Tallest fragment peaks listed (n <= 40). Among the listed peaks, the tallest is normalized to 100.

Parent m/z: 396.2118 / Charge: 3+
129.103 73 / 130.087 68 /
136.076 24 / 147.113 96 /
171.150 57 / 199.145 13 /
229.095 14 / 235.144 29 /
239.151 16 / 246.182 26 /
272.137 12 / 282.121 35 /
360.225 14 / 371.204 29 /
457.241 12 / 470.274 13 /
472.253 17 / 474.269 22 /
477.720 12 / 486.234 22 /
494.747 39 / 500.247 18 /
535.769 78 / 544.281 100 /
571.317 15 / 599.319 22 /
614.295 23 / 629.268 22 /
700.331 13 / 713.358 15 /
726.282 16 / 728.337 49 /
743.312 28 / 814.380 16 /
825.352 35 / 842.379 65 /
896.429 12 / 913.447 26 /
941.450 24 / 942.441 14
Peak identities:
y1-H2O+: 129.103
y1-NH3+: 130.087
y1+: 147.113
a2+: 171.150
b2+: 199.145
internal NN: 229.095
y2+: 246.182
internal RD: 272.137
y3+: 360.225
internal VRD: 371.204
y4-NH3+: 457.241
b4+: 470.274
y4+: 474.269
y8-NH3++: 486.234
y8++: 494.747
internal VRDE: 500.247
y9-NH3++: 535.769
y9++: 544.281
b5+: 599.319
y6-NH3+: 700.331
b6+: 713.358
y7-H2O+: 814.380
a8+: 913.447
b8+: 941.450
Candidates, best first:
1) VVRDENNNVK 99%
PTMs: none
Calculated mass: 1185.6102 Da
Error: +2.8 ppm
Intensity explained: 67%
Bond coverage: 8 of 9
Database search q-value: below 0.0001
Neutral mass: 1185.614 Da

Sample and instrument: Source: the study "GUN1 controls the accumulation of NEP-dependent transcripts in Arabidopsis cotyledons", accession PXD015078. The sample under study is from Arabidopsis thaliana. Conditions of this sample: strain: Col-0; genotype: wild type; material: seedlings (cotyledons); treatment: none (no lincomycin); time: 6 days after sowing; extract: soluble protein fraction. The protease here was trypsin. Mass spectrometer used: Q Exactive.